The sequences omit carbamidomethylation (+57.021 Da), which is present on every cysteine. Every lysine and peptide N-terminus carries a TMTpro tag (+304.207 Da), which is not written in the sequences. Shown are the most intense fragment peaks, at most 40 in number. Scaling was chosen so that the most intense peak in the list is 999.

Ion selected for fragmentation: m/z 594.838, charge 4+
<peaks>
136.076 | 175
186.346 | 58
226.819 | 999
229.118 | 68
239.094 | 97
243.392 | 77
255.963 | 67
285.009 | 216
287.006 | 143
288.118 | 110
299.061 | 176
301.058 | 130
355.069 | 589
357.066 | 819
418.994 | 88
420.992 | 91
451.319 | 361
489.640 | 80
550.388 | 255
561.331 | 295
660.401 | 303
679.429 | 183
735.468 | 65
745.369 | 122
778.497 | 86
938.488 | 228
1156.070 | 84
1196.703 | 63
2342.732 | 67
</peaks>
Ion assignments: y1 (451.319); y2 (550.388); y3 (679.429); y4 (778.497); b3 (561.331); b4 (660.401); b6 (938.488); internal SEA (288.118); Y immonium (136.076)
Sequence: QAGVYDLLSEAFVEVK, fairly confident, 90%
Modifications: only the fixed ones
Chemical formula: C97[13C]14H176N20[15N]4O32
Share of listed intensity explained: 33%
Bond coverage: 7 of 15
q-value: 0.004
Measured neutral mass: 2375.323 Da
Order not shown by the fragments: Q1-G3, Y5-D6, L7-F12

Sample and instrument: The proteins had been digested by trypsin. Spectra from Orbitrap Fusion Lumos.